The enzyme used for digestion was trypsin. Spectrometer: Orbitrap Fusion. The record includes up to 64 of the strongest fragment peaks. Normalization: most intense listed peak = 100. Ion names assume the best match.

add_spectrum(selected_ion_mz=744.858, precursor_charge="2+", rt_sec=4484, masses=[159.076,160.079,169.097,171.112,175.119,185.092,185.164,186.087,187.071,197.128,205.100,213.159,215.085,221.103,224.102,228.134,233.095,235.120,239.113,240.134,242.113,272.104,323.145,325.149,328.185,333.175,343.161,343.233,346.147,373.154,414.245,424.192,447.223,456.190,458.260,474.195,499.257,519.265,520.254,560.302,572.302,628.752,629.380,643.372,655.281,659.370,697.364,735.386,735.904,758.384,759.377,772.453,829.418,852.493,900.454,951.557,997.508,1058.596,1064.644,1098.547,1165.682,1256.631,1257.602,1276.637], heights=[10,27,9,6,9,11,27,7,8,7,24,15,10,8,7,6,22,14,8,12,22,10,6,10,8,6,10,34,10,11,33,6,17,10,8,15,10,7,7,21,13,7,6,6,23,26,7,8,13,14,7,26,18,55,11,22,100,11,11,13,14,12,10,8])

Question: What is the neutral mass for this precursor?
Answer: 1487.701 Da, which is the difference m/z − 1.00728 multiplied by 2.

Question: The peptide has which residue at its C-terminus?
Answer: Lysine (K).

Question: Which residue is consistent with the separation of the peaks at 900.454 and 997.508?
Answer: Observed 97.054, residue mass 97.053, matched to proline (P).

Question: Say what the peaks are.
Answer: y(3) (343.233), y(4) (458.260), y(5) (572.302), y(6) (758.384), y(7) (829.418), y(8) (900.454), y(9) (997.508), y(9)++ (499.257), y(10) (1098.547), y(12) (1256.631), b(2) (233.095), b(2)-H2O (215.085), b(3)-H2O (272.104), b(4)-H2O (373.154), a(2) (205.100), int. PAA (240.134), int. PAAWND (655.281)

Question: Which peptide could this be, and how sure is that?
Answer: MTGTTPAAWNDPVK
Reliability: 99%

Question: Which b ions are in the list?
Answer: b2.

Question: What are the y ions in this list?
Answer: y3, y4, y5, y6, y7, y8, y9, y10 and y12.

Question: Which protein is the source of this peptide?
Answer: Sugar ABC transporter, periplasmic sugar-binding protein (SPO0379, Q5LXG2, Ruegeria pomeroyi), residues 182 to 195.

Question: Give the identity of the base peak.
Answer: The signal at m/z 997.508 is annotated y(9): the last 9 residues (PAAWNDPVK), charge 1+.